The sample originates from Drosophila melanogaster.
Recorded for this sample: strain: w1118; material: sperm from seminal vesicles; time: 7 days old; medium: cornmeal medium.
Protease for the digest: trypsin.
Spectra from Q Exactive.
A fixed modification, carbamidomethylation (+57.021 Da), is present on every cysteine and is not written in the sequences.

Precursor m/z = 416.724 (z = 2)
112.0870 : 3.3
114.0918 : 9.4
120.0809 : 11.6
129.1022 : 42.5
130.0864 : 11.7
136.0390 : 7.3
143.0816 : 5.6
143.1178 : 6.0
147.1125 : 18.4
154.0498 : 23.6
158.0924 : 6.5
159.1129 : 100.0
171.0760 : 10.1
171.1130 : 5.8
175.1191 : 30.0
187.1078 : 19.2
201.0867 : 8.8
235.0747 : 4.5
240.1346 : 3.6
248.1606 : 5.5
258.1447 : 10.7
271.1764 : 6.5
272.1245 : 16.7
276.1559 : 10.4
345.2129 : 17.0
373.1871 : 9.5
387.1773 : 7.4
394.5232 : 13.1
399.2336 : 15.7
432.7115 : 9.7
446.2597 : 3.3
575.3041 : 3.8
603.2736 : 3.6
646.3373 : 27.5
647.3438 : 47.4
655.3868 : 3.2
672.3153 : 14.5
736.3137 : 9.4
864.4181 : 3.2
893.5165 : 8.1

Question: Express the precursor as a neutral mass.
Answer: Neutral mass = 2 × (m/z − 1.00728) = 831.433 Da.

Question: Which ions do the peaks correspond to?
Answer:
  159.1129 a2
  129.1022 y1-H2O
  646.3373 y6
  187.1078 b2
  147.1125 y1
  272.1245 int(AEA)
  130.0864 y1-NH3
  258.1447 b3
  276.1559 y2
  575.3041 y5
  240.1346 b3-H2O
  446.2597 y4

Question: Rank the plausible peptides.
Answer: {"SVAEAVEK": 0.99}

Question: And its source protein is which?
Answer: Succinate--CoA ligase [ADP/GDP-forming] subunit alpha, mitochondrial (Scsalpha2, Q9VDW7), residues 86 to 93 (other genes whose proteins hold it: 1).